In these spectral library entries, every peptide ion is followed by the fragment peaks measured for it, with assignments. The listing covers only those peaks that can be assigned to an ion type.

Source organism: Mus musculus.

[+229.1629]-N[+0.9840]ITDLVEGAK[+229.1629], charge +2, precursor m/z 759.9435
	moz 201.124 | ab 3 | id internal-DL-28
	moz 217.082 | ab 2 | id internal-TD
	moz 229.119 | ab 5 | id internal-DL
	moz 230.171 | ab 58 | id cleaved tag
	moz 312.156 | ab 2 | id internal-ITD-18
	moz 330.166 | ab 6 | id internal-ITD
	moz 345.198 | ab 69 | id b1
	moz 376.276 | ab 26 | id y1
	moz 430.287 | ab 17 | id a2
	moz 447.314 | ab 8 | id y2
	moz 458.282 | ab 19 | id b2
	moz 504.335 | ab 35 | id y3
	moz 531.335 | ab 3 | id a3
	moz 541.320 | ab 2 | id b3-18
	moz 559.330 | ab 11 | id b3
	moz 615.368 | ab 4 | id y4-18
	moz 633.378 | ab 25 | id y4
	moz 656.347 | ab 5 | id b4-18
	moz 674.357 | ab 100 | id b4
	moz 732.447 | ab 16 | id y5
	moz 750.940 | ab 2 | id parent-18^2
	moz 787.442 | ab 38 | id b5
	moz 845.532 | ab 19 | id y6
	moz 858.516 | ab 4 | id a6
	moz 886.510 | ab 19 | id b6
	moz 960.558 | ab 7 | id y7
	moz 987.561 | ab 2 | id a7
	moz 1015.553 | ab 12 | id b7
	moz 1061.607 | ab 8 | id y8
	moz 1072.575 | ab 7 | id b8
	moz 1143.612 | ab 3 | id b9
	moz 1174.690 | ab 4 | id y9
Conf.: 99%

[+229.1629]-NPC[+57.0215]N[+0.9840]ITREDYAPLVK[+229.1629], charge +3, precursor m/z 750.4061
	moz 136.076 | ab 20 | id immonium Y
	moz 230.171 | ab 100 | id cleaved tag
	moz 316.219 | ab 23 | id a1
	moz 344.214 | ab 51 | id b1
	moz 373.118 | ab 13 | id internal-PC[+57.0215]N[+0.9840]
	moz 376.277 | ab 52 | id y1
	moz 475.345 | ab 26 | id y2
	moz 588.430 | ab 11 | id y3
	moz 665.819 | ab 24 | id b9^2
	moz 685.483 | ab 42 | id y4
	moz 716.326 | ab 43 | id b4
	moz 747.352 | ab 5 | id b10^2
	moz 756.520 | ab 10 | id y5
	moz 767.448 | ab 9 | id y11^2
	moz 829.410 | ab 14 | id b5
	moz 831.398 | ab 5 | id b12^2
	moz 919.584 | ab 9 | id y6
	moz 953.503 | ab 7 | id y14^2
	moz 1313.602 | ab 7 | id b9-17
Conf.: 99%